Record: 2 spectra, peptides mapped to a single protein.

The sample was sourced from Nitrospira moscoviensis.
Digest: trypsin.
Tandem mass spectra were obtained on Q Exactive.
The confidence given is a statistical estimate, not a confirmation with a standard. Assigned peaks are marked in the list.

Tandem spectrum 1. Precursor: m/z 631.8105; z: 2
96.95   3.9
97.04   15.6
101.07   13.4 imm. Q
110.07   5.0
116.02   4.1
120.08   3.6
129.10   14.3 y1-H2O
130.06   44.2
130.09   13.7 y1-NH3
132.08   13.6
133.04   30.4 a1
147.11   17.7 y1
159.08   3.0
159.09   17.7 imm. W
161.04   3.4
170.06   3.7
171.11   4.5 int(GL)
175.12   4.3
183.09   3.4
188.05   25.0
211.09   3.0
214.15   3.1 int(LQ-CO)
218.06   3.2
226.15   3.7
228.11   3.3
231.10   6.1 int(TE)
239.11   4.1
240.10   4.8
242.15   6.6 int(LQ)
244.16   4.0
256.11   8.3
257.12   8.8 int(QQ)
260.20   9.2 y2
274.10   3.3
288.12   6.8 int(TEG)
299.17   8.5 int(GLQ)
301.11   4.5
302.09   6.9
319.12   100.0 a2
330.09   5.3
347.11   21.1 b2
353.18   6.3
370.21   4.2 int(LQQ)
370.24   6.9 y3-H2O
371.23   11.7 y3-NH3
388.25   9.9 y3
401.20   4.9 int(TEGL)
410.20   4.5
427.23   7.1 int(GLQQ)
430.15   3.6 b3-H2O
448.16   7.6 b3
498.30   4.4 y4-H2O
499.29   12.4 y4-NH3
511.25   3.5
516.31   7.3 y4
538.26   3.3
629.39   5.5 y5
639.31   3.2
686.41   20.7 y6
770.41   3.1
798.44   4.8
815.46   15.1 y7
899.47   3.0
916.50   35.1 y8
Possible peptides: {"C[Carbamidomethyl]WTEGLQQIK": "firm"}

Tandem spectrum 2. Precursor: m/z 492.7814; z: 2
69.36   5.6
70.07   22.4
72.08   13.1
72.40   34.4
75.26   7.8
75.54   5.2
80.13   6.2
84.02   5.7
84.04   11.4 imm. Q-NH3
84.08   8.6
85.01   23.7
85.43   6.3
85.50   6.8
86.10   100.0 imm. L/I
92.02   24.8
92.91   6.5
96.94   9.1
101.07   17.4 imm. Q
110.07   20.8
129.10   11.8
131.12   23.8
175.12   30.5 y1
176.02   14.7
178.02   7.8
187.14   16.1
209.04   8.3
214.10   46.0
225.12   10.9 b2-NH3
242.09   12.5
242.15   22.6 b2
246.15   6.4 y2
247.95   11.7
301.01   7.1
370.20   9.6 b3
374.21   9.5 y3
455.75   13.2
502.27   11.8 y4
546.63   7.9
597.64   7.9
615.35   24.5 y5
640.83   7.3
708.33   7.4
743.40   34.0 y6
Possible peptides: {"IQQLQQAR": "firm"}

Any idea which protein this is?
Peptidyl-prolyl cis-trans isomerase (fkpA, A0A0K2GB55).

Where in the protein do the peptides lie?
IQQLQQAR (82-89), CWTEGLQQIK (174-183).

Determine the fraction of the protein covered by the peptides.
In residues: 18 of 226, or 8%.